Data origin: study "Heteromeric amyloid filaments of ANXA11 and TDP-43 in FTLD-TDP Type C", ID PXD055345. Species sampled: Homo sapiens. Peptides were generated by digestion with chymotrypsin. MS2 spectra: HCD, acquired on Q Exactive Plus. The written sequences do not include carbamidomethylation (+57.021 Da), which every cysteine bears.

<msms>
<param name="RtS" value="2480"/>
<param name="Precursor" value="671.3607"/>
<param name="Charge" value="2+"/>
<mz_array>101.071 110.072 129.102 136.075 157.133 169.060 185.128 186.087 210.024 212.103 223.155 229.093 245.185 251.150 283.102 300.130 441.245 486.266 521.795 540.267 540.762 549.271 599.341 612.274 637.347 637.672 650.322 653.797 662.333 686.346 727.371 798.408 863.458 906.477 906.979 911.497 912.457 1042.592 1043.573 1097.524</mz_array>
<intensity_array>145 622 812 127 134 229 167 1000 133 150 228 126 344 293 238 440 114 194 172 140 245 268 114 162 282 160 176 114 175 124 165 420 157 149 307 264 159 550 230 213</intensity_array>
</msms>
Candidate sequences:
- ANNPSQKTGQALL, 90%
Mods: none
Chemical formula: C56H96N18O20
Bonds covered: 4 of 12
From protein: ELAV-like protein 3 (ELAVL3, Q14576)
Protein's organism: Homo sapiens
Measured neutral mass: 1340.707 Da
Assigned peaks: 186.087: b2, 1042.592: y10, 300.130: b3, 245.185: y2, 549.271: b11²⁺, 540.762: b11-NH3²⁺, 283.102: b3-NH3, 169.060: b2-NH3, 1097.524: b11, 521.795: y10²⁺, 612.274: b6, 101.071: immonium Q, 540.267: b11-H2O²⁺, 441.245: internal-PSQK